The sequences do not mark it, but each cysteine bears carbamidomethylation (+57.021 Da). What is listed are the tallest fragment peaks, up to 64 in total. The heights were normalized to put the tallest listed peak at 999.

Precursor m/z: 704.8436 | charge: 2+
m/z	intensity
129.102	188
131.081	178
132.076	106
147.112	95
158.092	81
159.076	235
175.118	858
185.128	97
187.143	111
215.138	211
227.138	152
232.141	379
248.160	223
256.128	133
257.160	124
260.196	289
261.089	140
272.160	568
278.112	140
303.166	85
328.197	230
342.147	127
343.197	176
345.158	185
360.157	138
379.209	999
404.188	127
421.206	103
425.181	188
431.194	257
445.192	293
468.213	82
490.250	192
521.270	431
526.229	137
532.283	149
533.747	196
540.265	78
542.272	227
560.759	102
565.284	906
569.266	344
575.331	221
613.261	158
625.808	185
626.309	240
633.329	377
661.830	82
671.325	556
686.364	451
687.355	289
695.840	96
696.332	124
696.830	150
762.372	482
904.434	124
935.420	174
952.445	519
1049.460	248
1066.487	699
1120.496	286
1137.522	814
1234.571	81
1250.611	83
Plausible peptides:
#1 SAIANW[+3.9949]ETKNDR, probability 90%
PTMs: oxidation to kynurenine on W6
Share of listed intensity explained: 46%
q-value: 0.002
Source protein: Large ribosomal subunit protein uL22 (rplV, A0A0H5B632)
Taxon: Prevotella intermedia
Fragment ions:
y1 +R: 175.118
y3 +ND: 404.188
y4 +K: 532.283
y5 +T: 633.329
y6 +E: 762.372
y7 +W[+3.9949]: 952.445
y8 +N: 1066.487
y8²⁺: 533.747
y9 +A: 1137.522
y9²⁺: 569.266
y10 +I: 1250.611
y10²⁺: 625.808
b2 +SA: 159.076
b3 +I: 272.160
b4 +A: 343.197
b11: 1234.571
y1-NH3: 158.092
y7-NH3: 935.420
y7-NH3²⁺: 468.213
y8-NH3: 1049.460
y9-NH3: 1120.496
a2: 131.081
p-H2O²⁺: 695.840
p-NH3²⁺: 696.332
internal AI: 185.128
y10²⁺ iso1: 626.309
p-NH3²⁺ iso1: 696.830

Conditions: Biological source: Prevotella intermedia ATCC 25611 = DSM 20706. Recorded for this sample: strain: ATCC 25611; medium: brain-heart infusion and tryptic soy broth with hemin, vitamin K and cysteine; time: 24 h growth. Proteolysis: trypsin. The instrument was Orbitrap Fusion Lumos.